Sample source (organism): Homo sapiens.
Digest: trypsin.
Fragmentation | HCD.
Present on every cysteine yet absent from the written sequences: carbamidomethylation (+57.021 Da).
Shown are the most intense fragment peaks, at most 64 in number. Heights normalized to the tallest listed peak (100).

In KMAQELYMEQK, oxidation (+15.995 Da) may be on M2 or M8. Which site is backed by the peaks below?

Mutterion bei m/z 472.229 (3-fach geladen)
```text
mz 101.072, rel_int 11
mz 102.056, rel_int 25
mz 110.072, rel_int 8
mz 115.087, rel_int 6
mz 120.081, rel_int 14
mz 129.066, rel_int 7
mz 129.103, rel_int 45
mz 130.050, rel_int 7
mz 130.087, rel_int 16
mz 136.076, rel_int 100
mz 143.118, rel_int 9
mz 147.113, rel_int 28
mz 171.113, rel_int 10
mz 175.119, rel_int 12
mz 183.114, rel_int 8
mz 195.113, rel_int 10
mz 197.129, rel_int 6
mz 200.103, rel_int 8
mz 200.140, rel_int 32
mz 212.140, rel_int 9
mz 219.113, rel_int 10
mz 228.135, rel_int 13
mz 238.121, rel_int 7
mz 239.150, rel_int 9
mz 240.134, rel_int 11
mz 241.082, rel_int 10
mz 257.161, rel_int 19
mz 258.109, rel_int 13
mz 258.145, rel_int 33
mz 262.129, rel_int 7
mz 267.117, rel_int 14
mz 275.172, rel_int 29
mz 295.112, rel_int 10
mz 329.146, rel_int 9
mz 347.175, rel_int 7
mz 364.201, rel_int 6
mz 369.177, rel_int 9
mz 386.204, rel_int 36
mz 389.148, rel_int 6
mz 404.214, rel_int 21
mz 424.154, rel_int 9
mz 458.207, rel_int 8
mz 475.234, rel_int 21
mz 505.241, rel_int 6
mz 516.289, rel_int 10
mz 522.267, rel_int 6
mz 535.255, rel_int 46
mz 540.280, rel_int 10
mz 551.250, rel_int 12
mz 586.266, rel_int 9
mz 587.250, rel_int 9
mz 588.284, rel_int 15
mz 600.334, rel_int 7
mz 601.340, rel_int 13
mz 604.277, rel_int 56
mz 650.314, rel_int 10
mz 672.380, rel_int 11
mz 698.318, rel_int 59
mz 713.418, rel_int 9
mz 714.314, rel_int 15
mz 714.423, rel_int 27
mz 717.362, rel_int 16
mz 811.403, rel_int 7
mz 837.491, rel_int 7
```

It is M2, and not M8, that fits y4 at 535.255, b5 at 604.277 and y5 at 698.318. With the modification at M2, the peptide reads KM(+15.99)AQELYMEQK.

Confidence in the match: 0.99
Annotation: 101.072 is Imm-Q, 102.056 is Imm-E, 129.103 is y1-H2O, 130.087 is y1-NH3, 136.076 is Imm-Y, 147.113 is y1, 200.103 is int(AQ), 212.140 is b2-CH4SO, 238.121 is b4^2+, 257.161 is y2-H2O, 258.109 is int(QE), 258.145 is y2-NH3, 267.117 is int(YM-CO), 275.172 is y2, 295.112 is int(YM), 329.146 is int(AQE), 347.175 is b3, 386.204 is y3-H2O, 389.148 is int(MEQ), 404.214 is y3, 424.154 is int(YME), 458.207 is b4-NH3, 475.234 is b4, 535.255 is y4, 540.280 is b5-CH4SO, 586.266 is b5-H2O, 587.250 is b5-NH3, 604.277 is b5, 698.318 is y5, 717.362 is b6, 811.403 is y6